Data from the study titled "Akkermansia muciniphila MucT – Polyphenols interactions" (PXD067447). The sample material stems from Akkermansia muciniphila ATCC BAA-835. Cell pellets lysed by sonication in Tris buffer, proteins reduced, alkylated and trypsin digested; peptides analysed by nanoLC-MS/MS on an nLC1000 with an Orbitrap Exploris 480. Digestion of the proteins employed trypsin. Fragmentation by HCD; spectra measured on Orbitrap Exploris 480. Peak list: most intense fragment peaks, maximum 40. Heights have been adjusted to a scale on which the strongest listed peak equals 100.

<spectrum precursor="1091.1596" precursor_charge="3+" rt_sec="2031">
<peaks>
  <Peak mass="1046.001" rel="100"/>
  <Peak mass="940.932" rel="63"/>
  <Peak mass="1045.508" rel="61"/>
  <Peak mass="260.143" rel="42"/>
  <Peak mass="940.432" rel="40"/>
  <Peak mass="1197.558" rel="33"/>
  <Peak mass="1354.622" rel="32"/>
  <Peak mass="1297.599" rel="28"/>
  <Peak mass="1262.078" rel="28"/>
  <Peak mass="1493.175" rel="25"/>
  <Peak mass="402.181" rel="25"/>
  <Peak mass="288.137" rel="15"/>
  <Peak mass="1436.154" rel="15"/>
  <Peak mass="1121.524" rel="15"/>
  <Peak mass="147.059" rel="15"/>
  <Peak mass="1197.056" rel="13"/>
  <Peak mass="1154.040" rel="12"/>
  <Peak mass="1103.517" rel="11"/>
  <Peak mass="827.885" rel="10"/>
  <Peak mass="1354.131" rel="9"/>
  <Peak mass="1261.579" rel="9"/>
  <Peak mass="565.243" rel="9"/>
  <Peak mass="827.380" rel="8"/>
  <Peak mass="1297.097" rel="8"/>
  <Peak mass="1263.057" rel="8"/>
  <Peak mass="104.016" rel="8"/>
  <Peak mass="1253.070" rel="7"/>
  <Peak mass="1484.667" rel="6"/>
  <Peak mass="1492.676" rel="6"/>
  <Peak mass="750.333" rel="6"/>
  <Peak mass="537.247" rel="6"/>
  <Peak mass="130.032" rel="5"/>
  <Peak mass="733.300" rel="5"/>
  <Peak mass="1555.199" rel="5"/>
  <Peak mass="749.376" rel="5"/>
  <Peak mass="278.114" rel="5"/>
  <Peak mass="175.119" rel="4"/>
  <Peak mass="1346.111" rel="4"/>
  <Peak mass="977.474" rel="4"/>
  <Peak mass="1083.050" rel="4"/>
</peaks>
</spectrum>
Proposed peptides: {"C[Propionamide]INYNAESTDPIPEGGRFDGSPMPYWQR": "low, 40%"}
Neutral mass: 3270.457 Da
Identified fragments: a1 at 147.059; y1 at 175.119; a2 at 260.143; int NY at 278.114; b2 at 288.137; b3 at 402.181; b4 at 565.243; b6-NH3 at 733.300; y5 at 749.376; b6 at 750.333; y14++ at 827.380; y14++ isotope at 827.885; y16++ at 940.432; y16++ isotope at 940.932; y7 at 977.474; y18++ at 1045.508; y18++ isotope at 1046.001; y9-H2O at 1103.517; y9 at 1121.524; y21++ at 1197.056; y21++ isotope at 1197.558; y22-NH3++ at 1253.070; y22++ at 1261.579; y23++ at 1297.097; y24++ at 1354.131; y26++ at 1492.676